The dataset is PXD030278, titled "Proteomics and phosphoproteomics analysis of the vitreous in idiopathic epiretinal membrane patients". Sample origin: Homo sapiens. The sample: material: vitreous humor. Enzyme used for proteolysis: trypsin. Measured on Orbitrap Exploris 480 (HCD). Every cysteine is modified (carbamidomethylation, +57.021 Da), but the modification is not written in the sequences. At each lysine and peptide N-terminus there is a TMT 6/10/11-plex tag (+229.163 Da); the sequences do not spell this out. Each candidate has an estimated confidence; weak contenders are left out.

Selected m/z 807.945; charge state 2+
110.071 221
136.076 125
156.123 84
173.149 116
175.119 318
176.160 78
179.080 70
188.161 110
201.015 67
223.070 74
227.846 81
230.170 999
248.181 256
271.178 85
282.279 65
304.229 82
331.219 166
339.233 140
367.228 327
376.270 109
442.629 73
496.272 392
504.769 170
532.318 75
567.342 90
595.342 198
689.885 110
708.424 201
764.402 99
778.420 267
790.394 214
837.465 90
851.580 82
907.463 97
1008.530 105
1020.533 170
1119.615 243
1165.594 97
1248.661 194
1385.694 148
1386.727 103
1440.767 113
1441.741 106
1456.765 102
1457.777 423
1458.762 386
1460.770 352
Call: HEVLEGNVGYLR
Assignment confidence: very high
Also possible: n/a
Calculated monoisotopic mass: 1613.8728 Da
Matched intensity: 53%
Bonds covered: 7 of 11
Protein match: Retinol-binding protein 3 (RBP3, P10745)
Taxon: Homo sapiens
Marked peaks:
110.071 221 immonium H
136.076 125 immonium Y
156.123 84 none
173.149 116 none
175.119 318 y1
176.160 78 none
179.080 70 none
188.161 110 none
201.015 67 none
223.070 74 none
227.846 81 none
230.170 999 whole tag
248.181 256 none
271.178 85 y2-NH3
282.279 65 none
304.229 82 none
331.219 166 none
339.233 140 a1
367.228 327 b1
376.270 109 none
442.629 73 none
496.272 392 b2
504.769 170 b7++
532.318 75 none
567.342 90 a3
595.342 198 b3
689.885 110 none
708.424 201 b4
764.402 99 none
778.420 267 y7
790.394 214 none
837.465 90 b5
851.580 82 none
907.463 97 y8
1008.530 105 b7
1020.533 170 none
1119.615 243 y10
1165.594 97 none
1248.661 194 y11
1385.694 148 none
1386.727 103 none
1440.767 113 b11
1441.741 106 none
1456.765 102 none
1457.777 423 none
1458.762 386 none
1460.770 352 none